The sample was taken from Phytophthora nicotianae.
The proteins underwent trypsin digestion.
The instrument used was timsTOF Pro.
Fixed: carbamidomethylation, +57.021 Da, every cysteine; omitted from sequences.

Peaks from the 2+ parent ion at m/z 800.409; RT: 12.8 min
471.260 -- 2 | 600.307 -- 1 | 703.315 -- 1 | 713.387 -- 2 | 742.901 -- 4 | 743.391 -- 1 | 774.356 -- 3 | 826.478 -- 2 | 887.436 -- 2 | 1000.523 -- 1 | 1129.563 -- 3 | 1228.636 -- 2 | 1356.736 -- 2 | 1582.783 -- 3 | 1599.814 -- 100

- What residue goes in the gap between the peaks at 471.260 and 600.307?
  Here the gap is 129.047, a match for glutamate (E) with its residue mass of 129.043.

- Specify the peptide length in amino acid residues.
  The peptide has 14 residues.

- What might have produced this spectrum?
  DQKVEIIANDQGNR
Probability correct: 99%

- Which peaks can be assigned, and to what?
  prec = 1599.814, y13^2 = 742.901, y10 = 1129.563, y7 = 774.356, y11 = 1228.636, y8 = 887.436, b6 = 713.387, b7 = 826.478, y12 = 1356.736, b4 = 471.260, y6 = 703.315, y9 = 1000.523, b5 = 600.307

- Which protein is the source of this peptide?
  Luminal-binding protein (L914_04062, W2LNS6), residues 48 to 61 (shared; other genes: 1).

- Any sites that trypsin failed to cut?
  1, namely after K3.

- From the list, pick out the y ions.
  y6, y7, y8, y9, y10, y11, y12 and y13.